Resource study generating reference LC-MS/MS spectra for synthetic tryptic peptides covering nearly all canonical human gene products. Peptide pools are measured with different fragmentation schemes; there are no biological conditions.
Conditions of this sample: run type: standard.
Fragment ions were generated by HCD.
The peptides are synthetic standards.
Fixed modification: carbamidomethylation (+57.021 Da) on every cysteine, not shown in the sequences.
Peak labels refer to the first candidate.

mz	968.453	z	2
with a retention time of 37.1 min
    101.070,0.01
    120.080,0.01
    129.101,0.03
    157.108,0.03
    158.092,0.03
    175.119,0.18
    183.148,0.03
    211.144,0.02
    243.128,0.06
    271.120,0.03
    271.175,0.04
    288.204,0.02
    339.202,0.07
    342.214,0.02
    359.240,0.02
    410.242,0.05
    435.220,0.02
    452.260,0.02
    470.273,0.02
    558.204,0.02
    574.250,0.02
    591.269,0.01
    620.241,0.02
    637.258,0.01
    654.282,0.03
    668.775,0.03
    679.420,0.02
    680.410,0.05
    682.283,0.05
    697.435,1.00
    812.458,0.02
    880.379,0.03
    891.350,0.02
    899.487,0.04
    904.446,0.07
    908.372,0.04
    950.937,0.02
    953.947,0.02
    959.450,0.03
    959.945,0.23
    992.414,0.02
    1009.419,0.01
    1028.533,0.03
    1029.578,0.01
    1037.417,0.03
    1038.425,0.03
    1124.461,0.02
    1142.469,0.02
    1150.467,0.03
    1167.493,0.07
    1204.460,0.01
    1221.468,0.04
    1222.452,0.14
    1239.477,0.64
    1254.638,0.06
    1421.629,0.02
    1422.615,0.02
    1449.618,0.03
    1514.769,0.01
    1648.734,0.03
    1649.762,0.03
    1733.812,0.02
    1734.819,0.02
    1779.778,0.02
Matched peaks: 697.44 = y6, 1239.48 = b10, 959.95 = prec-NH3 2+, 175.12 = y1, 1222.45 = b10-NH3, 339.20 = internal PIQ, 1254.64 = y11, 410.24 = internal PIQA, 682.28 = b5, 680.41 = y6-NH3, 908.37 = b7, 1221.47 = b10-H2O, 899.49 = y8, 271.18 = y2-NH3, 1028.53 = y9, 1038.43 = b8 isotope, 1037.42 = b8, 183.15 = internal PI-CO, 959.45 = prec-H2O 2+, 654.28 = a5, 157.11 = y1-H2O, 271.12 = b2-NH3, 158.09 = y1-NH3, 1648.73 = b14, 880.38 = a7, 1449.62 = b12, 668.78 = b11 2+, 1124.46 = b9, 211.14 = internal PI, 359.24 = y3, 558.20 = internal PEESD, 342.21 = y3-NH3, 435.22 = b3, 1779.78 = y15, 470.27 = y4-NH3, 812.46 = y7, 288.20 = y2, 620.24 = b10 2+, 891.35 = b7-NH3, 1009.42 = a8, 120.08 = imm(F), 101.07 = imm(Q)
Candidates:
1. RMFSCPEESDPIQALR | secure, 99%
Modified residues: only the fixed ones
Elemental formula: C81H130N24O27S2
Calculated monoisotopic mass: 1934.8979 Da
Explained intensity: 85%
Bond coverage: 12 of 15